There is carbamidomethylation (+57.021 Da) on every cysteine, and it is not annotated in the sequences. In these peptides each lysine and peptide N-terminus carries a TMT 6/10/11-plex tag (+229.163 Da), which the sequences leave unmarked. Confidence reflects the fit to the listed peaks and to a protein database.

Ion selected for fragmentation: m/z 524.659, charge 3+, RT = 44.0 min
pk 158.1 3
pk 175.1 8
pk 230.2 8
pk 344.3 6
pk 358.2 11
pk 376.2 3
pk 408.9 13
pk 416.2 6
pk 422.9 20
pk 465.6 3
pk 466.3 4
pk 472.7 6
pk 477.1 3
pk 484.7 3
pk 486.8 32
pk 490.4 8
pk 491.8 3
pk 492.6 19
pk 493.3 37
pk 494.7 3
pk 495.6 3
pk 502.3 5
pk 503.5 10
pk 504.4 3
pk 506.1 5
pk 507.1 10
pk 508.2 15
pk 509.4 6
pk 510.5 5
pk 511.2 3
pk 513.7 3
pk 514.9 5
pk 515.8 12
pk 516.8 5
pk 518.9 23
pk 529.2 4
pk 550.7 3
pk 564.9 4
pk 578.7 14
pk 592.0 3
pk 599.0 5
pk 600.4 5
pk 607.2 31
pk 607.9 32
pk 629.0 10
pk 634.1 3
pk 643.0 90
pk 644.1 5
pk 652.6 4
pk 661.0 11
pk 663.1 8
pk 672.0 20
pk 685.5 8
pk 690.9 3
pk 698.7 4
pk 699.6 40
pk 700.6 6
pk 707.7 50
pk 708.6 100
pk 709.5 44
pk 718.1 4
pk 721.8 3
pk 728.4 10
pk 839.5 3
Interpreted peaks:
643.0: b8++
699.6: b9++
486.8: b4++
607.2: b7++
518.9: precursor-H2O+++
422.9: b3++
578.7: b6++
358.2: b1
728.4: y7
175.1: y1
416.2: y4
600.4: y6
529.2: y5
158.1: y1-NH3
Candidates:
#1 QKEQAIGAIR 99%
Mods: only the fixed ones
Molecular formula: C63[13C]8H124N18[15N]2O19
Monoisotopic mass: 1570.9561 Da
Backbone bonds with an ion: 8 of 9
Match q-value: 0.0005
Organism: Homo sapiens
Observed mass: 1570.955 Da

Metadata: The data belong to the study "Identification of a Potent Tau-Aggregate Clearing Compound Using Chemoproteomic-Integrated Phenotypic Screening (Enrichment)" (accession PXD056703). Sample: Homo sapiens. Proteins were subjected to digestion with trypsin. Precursors were fragmented using CID; instrument: Orbitrap Fusion Lumos. The fragment scans are low resolution (about ±0.5 m/z).